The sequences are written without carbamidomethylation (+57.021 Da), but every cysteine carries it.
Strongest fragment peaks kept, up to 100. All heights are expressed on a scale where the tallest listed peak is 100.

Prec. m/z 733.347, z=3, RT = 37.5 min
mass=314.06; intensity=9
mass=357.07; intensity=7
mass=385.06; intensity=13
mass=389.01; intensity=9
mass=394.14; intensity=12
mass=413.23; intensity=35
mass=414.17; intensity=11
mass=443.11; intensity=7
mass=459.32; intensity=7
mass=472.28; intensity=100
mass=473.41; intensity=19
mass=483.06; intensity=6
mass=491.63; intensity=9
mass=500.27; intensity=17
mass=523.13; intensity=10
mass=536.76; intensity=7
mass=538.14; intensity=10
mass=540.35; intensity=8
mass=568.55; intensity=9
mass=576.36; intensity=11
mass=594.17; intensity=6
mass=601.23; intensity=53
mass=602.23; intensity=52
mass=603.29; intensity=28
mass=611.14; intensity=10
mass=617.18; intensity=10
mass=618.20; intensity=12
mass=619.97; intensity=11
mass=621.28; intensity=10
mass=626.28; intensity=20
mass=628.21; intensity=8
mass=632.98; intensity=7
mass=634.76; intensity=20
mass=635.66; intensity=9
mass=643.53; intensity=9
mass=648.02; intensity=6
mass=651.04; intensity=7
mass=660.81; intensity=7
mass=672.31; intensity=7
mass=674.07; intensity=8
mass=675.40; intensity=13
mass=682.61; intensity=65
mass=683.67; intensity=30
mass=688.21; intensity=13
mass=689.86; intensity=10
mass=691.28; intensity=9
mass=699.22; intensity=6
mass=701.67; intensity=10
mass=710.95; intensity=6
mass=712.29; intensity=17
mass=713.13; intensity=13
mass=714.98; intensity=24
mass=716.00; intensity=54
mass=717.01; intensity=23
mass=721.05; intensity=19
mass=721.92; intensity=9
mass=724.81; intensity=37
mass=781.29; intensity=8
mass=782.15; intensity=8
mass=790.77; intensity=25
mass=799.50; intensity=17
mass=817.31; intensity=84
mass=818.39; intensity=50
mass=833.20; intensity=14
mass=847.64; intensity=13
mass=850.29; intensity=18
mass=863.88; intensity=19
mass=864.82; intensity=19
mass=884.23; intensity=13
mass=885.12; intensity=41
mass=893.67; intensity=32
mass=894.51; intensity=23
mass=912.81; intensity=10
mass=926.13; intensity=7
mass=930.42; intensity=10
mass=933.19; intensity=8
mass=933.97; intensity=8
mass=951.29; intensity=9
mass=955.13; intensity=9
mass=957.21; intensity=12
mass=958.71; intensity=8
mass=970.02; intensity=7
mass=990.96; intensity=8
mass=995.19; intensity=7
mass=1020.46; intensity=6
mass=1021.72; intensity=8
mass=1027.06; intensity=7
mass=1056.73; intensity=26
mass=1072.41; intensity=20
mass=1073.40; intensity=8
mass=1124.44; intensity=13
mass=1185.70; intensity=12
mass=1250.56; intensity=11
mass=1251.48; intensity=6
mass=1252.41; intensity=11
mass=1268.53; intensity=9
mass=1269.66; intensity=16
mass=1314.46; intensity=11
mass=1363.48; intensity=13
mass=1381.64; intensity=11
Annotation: y4 = 472.28 | y5 = 601.23 | y7 = 817.31 | y8 = 930.42 | y15^2+ = 850.29 | y16^2+ = 893.67 | b3 = 314.06 | b4 = 413.23 | b5 = 500.27 | b7 = 672.31 | b10 = 1124.44 | b12 = 1268.53 | b12^2+ = 634.76 | b13 = 1381.64 | b13^2+ = 691.28 | b15^2+ = 799.50 | b16^2+ = 863.88 | y6-18 = 712.29 | y17-18^2+ = 933.97 | b13-18^2+ = 682.61 | b4 isotope = 414.17 | y4 isotope = 473.41 | y7 isotope = 818.39
Possible peptides:
1) LSLVSN(deam)GCYEGSLSEEPSIR (fairly confident, 95%)
Modified residues: deamidation on N6
Share of listed intensity explained: 38%
Bond coverage: 9 of 19
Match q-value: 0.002
Organism: Homo sapiens
Measured neutral mass: 2197.019 Da
Residues whose order the peaks leave open: L1-L3, N6-G7, C8-E10, G11-S12, S14-E15, P17-R20

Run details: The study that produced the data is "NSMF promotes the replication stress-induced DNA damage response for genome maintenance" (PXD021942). Origin (species): Homo sapiens. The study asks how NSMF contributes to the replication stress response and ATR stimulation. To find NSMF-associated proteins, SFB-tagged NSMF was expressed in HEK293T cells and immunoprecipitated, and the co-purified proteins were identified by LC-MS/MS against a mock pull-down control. Recorded for this sample: strain: HEK293T; material: cell lysate; extract: FLAG-M2 immunoprecipitation, in-gel digest. Peptides were generated by digestion with trypsin. Mass spectrometer: Orbitrap Fusion Lumos. Fragmentation method: CID. Fragment tolerance: 0.5 m/z.